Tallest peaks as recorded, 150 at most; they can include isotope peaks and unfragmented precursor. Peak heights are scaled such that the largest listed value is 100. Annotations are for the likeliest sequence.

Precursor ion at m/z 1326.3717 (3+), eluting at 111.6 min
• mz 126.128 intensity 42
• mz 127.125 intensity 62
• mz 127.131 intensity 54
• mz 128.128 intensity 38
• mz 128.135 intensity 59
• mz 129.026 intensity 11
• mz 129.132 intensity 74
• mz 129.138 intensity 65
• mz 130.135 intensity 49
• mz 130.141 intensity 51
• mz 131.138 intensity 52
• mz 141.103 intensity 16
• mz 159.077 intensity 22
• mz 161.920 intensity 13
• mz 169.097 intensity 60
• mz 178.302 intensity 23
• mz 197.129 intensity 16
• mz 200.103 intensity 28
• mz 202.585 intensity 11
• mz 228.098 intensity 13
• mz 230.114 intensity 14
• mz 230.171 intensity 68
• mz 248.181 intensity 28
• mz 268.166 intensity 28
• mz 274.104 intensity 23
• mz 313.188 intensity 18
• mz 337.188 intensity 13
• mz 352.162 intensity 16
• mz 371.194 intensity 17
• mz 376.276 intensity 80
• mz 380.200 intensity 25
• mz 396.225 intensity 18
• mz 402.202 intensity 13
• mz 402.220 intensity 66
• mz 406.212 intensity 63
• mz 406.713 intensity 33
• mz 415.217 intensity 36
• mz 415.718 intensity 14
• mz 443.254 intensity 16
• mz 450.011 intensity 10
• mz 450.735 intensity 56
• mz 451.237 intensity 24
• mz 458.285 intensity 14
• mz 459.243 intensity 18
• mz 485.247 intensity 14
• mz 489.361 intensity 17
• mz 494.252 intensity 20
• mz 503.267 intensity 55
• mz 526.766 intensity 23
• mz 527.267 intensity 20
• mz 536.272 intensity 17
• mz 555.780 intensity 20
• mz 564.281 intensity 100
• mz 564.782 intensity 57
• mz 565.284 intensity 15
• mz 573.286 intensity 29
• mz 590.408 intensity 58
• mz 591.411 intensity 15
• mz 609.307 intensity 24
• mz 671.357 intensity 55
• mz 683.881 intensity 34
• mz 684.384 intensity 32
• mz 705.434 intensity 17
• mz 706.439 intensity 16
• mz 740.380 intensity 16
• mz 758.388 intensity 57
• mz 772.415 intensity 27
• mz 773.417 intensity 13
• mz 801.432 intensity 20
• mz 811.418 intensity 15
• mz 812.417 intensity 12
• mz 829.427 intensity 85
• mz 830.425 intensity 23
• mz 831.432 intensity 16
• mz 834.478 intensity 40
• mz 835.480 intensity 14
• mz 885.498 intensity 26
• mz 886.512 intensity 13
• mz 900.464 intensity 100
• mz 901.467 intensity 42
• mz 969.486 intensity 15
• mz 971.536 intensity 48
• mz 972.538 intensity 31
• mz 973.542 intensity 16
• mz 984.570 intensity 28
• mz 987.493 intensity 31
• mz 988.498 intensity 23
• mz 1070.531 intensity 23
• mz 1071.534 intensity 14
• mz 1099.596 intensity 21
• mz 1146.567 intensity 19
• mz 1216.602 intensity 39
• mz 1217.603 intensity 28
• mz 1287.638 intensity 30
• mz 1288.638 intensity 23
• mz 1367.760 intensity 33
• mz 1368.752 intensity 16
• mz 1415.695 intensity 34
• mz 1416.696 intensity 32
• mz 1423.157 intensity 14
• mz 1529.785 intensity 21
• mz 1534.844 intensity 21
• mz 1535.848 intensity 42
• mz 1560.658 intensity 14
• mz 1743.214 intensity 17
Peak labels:
376.276  y1
489.361  y2
590.408  y3
705.434  y4
834.478  y5
971.536  y6
1099.596  y7
683.881  y10++
1534.844  y12
402.220  b2
503.267  b3
671.357  b5
758.388  b6
829.427  b7
900.464  b8
987.493  b9
1216.602  b12
1287.638  b13
1415.695  b14
740.380  b6-H2O
811.418  b7-H2O
969.486  b9-H2O
1070.531  b10-H2O
801.432  a7
141.103  PA-CO internal
159.077  AS internal
169.097  PA internal
197.129  VP internal
200.103  AQ internal
230.114  ASA internal
268.166  VPA internal
274.104  GDT internal
313.188  AQI internal
337.188  PAPA internal
396.225  PAVQ internal
230.171  cleaved tag
126.128  tag reporter
127.125  tag reporter
127.131  tag reporter
128.128  tag reporter
128.135  tag reporter
129.132  tag reporter
129.138  tag reporter
130.135  tag reporter
130.141  tag reporter
131.138  tag reporter
591.411  y3 iso1
684.384  y10++ iso1
706.439  y4 iso1
812.417  b7-H2O iso1
830.425  b7 iso1
831.432  b7 iso2
835.480  y5 iso1
901.467  b8 iso1
972.538  y6 iso1
973.542  y6 iso2
988.498  b9 iso1
1071.534  b10-H2O iso1
1217.603  b12 iso1
1288.638  b13 iso1
1416.696  b14 iso1
Likeliest peptide: (+229.16)-GDTPASAASTGAAQIISAAGDTLSVPAPAVQHEDTIK(+229.16) (prob. 0.99)
Error: +3.5 ppm | Share of listed intensity explained: 67% | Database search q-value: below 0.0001 | Taxon: Mus musculus | Stretches of unproven order: G1-D2, P4-A5, T10-A12, I15-V25, P26-A27, P28-V30

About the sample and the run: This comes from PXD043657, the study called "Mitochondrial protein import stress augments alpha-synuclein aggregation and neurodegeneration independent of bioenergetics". Organism(s): Mus musculus. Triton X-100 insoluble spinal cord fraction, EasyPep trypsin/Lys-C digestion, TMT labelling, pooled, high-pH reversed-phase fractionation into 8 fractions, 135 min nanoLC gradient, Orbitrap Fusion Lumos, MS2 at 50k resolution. Sample details: material: spinal cord, Triton X-100 insoluble fraction; extract: 0.5% Triton X-100 insoluble fraction. Proteins were cut into peptides with trypsin. The spectra were recorded on Orbitrap Fusion Lumos.